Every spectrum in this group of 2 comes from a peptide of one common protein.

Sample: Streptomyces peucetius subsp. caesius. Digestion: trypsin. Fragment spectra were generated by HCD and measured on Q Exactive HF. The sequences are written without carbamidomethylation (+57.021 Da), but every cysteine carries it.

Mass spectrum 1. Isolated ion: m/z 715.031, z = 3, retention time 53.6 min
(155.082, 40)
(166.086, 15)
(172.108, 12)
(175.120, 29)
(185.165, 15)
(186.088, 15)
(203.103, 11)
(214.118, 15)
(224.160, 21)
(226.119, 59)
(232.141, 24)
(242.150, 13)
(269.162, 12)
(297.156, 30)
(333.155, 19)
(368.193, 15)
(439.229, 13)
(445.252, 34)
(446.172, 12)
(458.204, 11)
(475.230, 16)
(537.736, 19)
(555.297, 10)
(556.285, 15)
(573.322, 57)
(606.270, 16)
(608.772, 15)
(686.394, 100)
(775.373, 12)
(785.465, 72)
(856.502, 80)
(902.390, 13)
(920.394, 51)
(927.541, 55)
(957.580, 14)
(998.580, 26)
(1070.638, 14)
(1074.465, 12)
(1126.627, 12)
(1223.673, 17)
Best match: AAFGQMEGQPGAAAAVLQNVGR (very high)
Peak assignments:
internal PG 155.082
y1 175.120
internal GQ 186.088
internal NV 214.118
internal QP 226.119
y2 232.141
internal LQ 242.150
internal PGAA 297.156
internal FGQ 333.155
internal PGAAA 368.193
internal PGAAAA 439.229
y4 445.252
internal GQME 446.172
b5-NH3 458.204
b5 475.230
y5-NH3 556.285
b6 606.270
y6 686.394
y7 785.465
y8 856.502
b9-H2O 902.390
b9 920.394
y9 927.541
y10 998.580
b11 1074.465
y12 1126.627
y13 1223.673

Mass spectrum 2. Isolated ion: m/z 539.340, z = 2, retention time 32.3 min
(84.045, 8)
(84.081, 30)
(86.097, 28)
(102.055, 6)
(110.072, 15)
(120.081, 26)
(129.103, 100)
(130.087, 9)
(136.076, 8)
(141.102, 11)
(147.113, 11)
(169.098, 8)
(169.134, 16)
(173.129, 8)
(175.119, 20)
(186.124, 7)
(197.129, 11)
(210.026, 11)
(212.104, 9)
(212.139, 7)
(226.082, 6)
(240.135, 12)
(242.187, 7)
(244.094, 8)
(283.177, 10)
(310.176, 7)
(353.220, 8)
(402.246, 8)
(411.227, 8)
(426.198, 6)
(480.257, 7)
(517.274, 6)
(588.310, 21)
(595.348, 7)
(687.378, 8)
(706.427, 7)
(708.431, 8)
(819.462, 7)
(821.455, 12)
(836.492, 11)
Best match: LKQIALTYK (very high)
Peak assignments:
imm Q-NH3 84.045
imm K-NH3 84.081
imm L/I 86.097
y1-H2O 129.103
y1-NH3 130.087
imm Y 136.076
y1 147.113
b2 242.187
y2 310.176
b3-NH3 353.220
y3 411.227
y5 595.348
y6 708.431
y7-NH3 819.462
y7 836.492

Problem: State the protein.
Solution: DUF4191 domain-containing protein (OGH68_09685, A0ABY6I4H3).

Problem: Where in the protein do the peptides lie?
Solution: LKQIALTYK (19-27), AAFGQMEGQPGAAAAVLQNVGR (87-108).

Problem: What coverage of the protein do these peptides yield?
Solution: Coverage: 31 of 235 residues, 13%.